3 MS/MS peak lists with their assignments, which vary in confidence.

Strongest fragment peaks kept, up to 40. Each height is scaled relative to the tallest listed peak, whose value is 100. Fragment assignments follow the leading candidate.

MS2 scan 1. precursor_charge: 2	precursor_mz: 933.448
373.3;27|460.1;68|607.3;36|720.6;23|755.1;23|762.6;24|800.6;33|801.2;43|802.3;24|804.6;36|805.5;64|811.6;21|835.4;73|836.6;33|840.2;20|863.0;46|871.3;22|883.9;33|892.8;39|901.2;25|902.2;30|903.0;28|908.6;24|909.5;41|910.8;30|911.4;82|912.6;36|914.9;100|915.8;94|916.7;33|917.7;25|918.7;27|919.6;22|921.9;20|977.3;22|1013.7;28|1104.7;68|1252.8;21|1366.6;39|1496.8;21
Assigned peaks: 373.3: y3, 460.1: y4, 607.3: y5, 720.6: y6, 835.4: y7, 1104.7: y10, 1366.6: y12, 804.6: y14++, 762.6: b6, 801.2: b7-H2O, 836.6: y7 M+1
Sequences that fit:
1. EQ(deam)LQDM(ox)GLVDLFSPEK	0.65
2. EQLQ(deam)DM(ox)GLVDLFSPEK	0.25

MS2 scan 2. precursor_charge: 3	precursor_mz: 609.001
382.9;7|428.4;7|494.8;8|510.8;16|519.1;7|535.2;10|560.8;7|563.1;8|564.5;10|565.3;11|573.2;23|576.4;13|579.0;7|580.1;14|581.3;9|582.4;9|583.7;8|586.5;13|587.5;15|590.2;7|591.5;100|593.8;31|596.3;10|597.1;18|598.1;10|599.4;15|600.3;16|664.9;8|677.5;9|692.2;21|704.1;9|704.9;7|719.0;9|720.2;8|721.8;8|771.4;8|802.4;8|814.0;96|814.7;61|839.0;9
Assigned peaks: no ion series assigned
Sequences that fit: unknown

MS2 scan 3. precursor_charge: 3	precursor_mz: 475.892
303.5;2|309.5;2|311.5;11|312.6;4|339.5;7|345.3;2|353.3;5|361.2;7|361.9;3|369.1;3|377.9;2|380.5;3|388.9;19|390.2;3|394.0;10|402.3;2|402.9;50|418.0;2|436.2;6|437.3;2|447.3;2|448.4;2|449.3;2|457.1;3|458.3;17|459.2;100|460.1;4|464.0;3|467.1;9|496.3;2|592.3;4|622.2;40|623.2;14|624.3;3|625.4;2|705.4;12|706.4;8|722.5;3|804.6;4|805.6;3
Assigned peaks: 622.2: y4, 311.5: y4++, 361.2: y5++, 592.3: b4, 705.4: b5, 804.6: b6, 402.9: b6++, 394.0: b6-H2O++ or b6-NH3++, 623.2: y4 M+1
Sequences that fit:
1. YHYQLVWC(cam)Q(deam)K	0.95

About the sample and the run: The sample derives from Homo sapiens. Peptides were generated by digestion with trypsin. Fragment tolerance: 0.5 m/z.